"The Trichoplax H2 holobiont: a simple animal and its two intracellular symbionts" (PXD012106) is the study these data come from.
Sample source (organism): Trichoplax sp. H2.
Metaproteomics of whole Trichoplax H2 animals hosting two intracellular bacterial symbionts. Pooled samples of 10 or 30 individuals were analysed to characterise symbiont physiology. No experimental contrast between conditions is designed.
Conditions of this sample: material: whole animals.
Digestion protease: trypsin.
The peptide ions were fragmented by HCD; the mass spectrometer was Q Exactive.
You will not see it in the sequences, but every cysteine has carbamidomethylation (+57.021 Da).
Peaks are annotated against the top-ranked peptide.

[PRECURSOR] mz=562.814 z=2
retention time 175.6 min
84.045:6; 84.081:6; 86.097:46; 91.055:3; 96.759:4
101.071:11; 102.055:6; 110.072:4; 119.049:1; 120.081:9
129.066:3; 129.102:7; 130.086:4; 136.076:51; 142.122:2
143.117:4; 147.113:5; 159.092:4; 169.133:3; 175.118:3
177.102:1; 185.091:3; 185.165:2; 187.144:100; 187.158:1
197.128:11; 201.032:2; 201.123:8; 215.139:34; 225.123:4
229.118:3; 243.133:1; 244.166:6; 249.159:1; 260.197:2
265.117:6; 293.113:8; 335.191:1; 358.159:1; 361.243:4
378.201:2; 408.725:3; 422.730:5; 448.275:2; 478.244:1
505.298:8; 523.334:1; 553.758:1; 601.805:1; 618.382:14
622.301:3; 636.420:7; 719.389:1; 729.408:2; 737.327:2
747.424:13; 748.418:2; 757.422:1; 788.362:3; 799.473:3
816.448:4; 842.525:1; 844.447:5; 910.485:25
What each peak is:
m/z 147.113: y1
m/z 260.197: y2
m/z 361.243: y3
m/z 448.275: y4
m/z 505.298: y5
m/z 618.382: y6
m/z 747.424: y7
m/z 910.485: y8
m/z 215.139: b2
m/z 378.201: b3
m/z 129.102: y1-H2O
m/z 130.086: y1-NH3
m/z 729.408: y7-H2O
m/z 197.128: b2-H2O
m/z 187.144: a2
m/z 225.123: internal-EL-H2O
m/z 243.133: internal-EL
m/z 265.117: internal-YE-CO
m/z 293.113: internal-YE
m/z 84.045: imm. E-H2O
m/z 84.081: imm. K-NH3
m/z 86.097: imm. L/I
m/z 102.055: imm. E
m/z 136.076: imm. Y
Candidate peptides:
1) TLYELGSTLK (secure, 99%)
Monoisotopic mass: 1123.6125 Da | Bond coverage: 8 of 9 | Residues whose order the peaks leave open: T1-L2
Probably co-isolated: GRPVLLYAPSSTSIPK [z=3] - y2 244.166, b5 523.334, b6 636.420, y7 719.389, y8 816.448